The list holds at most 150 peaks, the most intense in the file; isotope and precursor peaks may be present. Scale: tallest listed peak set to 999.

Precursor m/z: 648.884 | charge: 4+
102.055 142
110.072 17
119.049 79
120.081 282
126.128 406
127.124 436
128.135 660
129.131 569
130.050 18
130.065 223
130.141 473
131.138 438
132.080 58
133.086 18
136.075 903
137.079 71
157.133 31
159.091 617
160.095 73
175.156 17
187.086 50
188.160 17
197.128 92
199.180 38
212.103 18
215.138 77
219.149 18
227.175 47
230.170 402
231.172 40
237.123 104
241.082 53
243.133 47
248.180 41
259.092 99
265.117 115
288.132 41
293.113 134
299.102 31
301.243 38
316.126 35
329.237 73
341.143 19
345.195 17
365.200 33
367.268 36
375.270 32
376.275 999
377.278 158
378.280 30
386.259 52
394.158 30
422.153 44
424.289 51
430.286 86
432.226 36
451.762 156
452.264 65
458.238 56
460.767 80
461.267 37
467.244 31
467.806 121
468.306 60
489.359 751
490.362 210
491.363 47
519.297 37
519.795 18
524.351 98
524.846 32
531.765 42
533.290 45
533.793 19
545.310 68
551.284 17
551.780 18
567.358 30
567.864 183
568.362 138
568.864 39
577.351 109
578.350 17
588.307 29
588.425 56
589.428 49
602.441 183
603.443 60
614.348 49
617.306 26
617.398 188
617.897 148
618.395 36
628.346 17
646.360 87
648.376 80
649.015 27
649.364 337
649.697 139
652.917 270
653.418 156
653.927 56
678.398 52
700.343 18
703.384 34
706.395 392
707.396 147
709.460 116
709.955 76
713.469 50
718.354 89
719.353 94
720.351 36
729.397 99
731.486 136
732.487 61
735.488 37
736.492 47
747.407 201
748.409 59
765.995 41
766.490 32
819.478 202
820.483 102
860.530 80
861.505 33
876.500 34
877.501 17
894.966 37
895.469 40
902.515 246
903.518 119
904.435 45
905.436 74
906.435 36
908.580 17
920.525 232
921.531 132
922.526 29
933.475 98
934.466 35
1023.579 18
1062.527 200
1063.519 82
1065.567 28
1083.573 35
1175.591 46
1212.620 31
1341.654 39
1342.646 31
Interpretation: (tmt)-DSITTWEILAVSLSNK(tmt)K(tmt) (prob. 99%)
Modified residues: a TMT 6/10/11-plex tag on the N-terminus, a TMT 6/10/11-plex tag on K16 and a TMT 6/10/11-plex tag on K17; Theoretical neutral mass: 2591.5143 Da; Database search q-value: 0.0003
Fragment annotation: [(102.055, "Imm-E"), (126.128, "reporter"), (127.124, "reporter"), (128.135, "reporter"), (129.131, "reporter"), (130.141, "reporter"), (131.138, "reporter"), (159.091, "Imm-W"), (160.095, "Imm-W M+1"), (230.170, "whole tag"), (231.172, "whole tag M+1"), (345.195, "b1"), (367.268, "y2++"), (376.275, "y1"), (377.278, "y1 M+1"), (378.280, "y1 M+2"), (424.289, "y3++"), (432.226, "b2"), (467.806, "y4++"), (468.306, "y4++ M+1"), (524.351, "y5++"), (545.310, "b3"), (567.864, "y6++"), (568.362, "y6++ M+1"), (568.864, "y6++ M+2"), (617.398, "y7++"), (617.897, "y7++ M+1"), (618.395, "y7++ M+2"), (628.346, "b4-H2O"), (646.360, "b4"), (652.917, "y8++"), (653.418, "y8++ M+1"), (709.460, "y9++"), (729.397, "b5-H2O"), (747.407, "b5"), (748.409, "b5 M+1"), (765.995, "y10++"), (766.490, "y10++ M+1"), (933.475, "b6"), (1062.527, "b7"), (1175.591, "b8")]
Another precursor seems to contribute: (tmt)-VTFELTYEELLK(tmt) (3+, m/z 648.38): b2 430.286, y2 489.359, b3 577.351, y3 602.441, b4 706.395, y4 731.486, b5 819.478, y5 860.530, b6 920.525

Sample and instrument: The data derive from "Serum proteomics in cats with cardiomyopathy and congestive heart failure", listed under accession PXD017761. The sample was sourced from Felis catus. The study looks for serum protein biomarkers of feline primary cardiomyopathy with congestive heart failure. Serum from cats with cardiomyopathy and congestive heart failure, cats with asymptomatic cardiomyopathy and healthy cats was compared by TMT-based quantitative proteomics. Each run is a TMT sixplex pool of five samples plus a pooled internal standard. The sample: material: serum. The digest was prepared with trypsin. The spectra were recorded on Q Exactive.